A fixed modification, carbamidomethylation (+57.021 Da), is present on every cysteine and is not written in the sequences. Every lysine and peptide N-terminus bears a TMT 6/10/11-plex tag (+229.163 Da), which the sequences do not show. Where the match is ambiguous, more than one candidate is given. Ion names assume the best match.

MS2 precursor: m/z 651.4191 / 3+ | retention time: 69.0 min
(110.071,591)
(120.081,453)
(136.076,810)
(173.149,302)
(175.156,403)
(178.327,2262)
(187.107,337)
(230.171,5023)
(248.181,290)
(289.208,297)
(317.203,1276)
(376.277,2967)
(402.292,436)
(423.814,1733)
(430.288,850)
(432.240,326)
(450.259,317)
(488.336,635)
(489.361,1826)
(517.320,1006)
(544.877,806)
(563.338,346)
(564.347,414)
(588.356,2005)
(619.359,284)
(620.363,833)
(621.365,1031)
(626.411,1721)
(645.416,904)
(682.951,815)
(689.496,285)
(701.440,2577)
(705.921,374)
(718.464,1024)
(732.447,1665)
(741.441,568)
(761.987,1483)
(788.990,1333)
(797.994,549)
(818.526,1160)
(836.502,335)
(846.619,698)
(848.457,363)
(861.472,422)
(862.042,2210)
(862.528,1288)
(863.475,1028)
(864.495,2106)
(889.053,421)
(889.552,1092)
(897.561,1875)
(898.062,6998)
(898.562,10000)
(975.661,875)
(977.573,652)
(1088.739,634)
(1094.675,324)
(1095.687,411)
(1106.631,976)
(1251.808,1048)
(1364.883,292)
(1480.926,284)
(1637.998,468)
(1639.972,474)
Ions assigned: 136.08 (Y immonium), 230.17 (intact tag), 289.21 (a(1)), 317.20 (b(1)), 376.28 (y(1)), 402.29 (a(2)), 423.81 (y(3)++), 430.29 (b(2)), 488.34 (y(4)++), 489.36 (y(2)), 517.32 (b(3)), 544.88 (y(5)++), 588.36 (b(4)), 626.41 (y(6)++), 645.42 (precursor-H2O+++), 682.95 (y(7)++), 701.44 (b(5)), 718.46 (y(8)++), 732.45 (b(9)++), 761.99 (y(9)++), 788.99 (b(10)++), 818.53 (y(10)++), 846.62 (y(3)), 864.50 (b(6)), 975.66 (y(4)), 1088.74 (y(5)), 1106.63 (b(8)), 1251.81 (y(6)), 1364.88 (y(7))
Putative peptide: SLSAIYLEKLK
Confidence: confident
Modified residues: only the fixed ones
Elemental formula: C83[13C]12H161N16[15N]3O23
Calculated monoisotopic mass: 1951.2326 Da
Mass error: +1.5 ppm
Backbone bonds with an ion: 10 of 10
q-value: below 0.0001
From protein: Plectin (PLEC, Q15149)
Residues: 1216-1226
Protein's organism: Homo sapiens
Neutral mass: 1951.235 Da

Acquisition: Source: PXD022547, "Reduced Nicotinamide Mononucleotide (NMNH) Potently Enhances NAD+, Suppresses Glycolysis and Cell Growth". The sample material stems from Homo sapiens. Recorded for this sample: material: cultured cells. Digestion enzyme: trypsin. Instrument used: Orbitrap Fusion Lumos. Fragmentation used: HCD.